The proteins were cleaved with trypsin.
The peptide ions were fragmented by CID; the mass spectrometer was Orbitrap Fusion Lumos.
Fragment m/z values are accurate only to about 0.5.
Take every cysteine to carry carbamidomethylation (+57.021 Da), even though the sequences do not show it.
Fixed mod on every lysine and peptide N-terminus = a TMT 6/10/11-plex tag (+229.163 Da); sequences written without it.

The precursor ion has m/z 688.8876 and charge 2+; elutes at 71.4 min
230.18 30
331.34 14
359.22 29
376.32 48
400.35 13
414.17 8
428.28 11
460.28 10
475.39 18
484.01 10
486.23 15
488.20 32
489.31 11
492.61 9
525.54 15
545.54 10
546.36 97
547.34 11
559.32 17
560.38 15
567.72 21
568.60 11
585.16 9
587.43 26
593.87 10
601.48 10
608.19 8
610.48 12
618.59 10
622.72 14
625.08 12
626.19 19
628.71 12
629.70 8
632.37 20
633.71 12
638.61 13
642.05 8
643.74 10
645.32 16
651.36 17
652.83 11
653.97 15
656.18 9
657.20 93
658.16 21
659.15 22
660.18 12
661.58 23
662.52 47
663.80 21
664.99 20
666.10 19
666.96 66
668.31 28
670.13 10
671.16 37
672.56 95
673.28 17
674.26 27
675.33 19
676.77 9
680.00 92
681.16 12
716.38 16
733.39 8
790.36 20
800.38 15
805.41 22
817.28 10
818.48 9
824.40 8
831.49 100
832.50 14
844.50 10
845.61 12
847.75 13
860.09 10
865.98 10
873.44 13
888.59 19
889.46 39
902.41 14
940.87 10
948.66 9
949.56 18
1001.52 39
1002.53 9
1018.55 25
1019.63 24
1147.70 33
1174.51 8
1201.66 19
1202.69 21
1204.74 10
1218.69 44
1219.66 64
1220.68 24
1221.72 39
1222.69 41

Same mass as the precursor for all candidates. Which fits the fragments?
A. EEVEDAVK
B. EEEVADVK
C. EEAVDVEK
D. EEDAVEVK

A

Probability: 99%
Peak identities:
331.34 → y4 2+ or a1
359.22 → b1
376.32 → y1
460.28 → a2
475.39 → y2
488.20 → b2
489.31 → b2 isotope
546.36 → y3
547.34 → y3 isotope
559.32 → a3
587.43 → b3
680.00 → prec-H2O 2+
716.38 → b4
831.49 → b5
832.50 → b5 isotope
889.46 → y6
902.41 → b6
1001.52 → b7
1002.53 → b7 isotope
1018.55 → y7